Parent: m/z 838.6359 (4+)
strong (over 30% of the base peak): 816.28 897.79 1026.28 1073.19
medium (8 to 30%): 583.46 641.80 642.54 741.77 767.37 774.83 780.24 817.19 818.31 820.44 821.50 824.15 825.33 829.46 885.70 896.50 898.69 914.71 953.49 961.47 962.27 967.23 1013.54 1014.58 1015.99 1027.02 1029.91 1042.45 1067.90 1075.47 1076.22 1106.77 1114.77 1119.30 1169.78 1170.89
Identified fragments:
ion	m/z
y14^2+	816.28
y15^2+	897.79
y16^2+	962.27
y17^2+	1026.28
y27^3+	1042.45
b7	767.37
b9	1013.54
b8-H2O	896.50
Top candidate: VQGYDGFFVTSVEQYPELSDSAN[Deamidated]NIHFMR
Estimated confidence: 0.35
Alternatives: VQGYDGFFVTSVEQYPELSDSANN[Deamidated]IHFMR (0.35); VQGYDGFFVTSVEQYPELSDSANNIHFMR as its M+1 isotope (0.05)

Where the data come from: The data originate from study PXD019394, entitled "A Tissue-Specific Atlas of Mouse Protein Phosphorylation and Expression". The sample originates from Mus musculus. The sample: run type: fraction series; material: brain; extract: whole proteome, in-gel tryptic digest; fraction: 2. The enzyme used for digestion was trypsin. Spectra were recorded on LTQ Orbitrap using CID fragmentation. Fragment masses are of low resolution, good to about 0.5 m/z.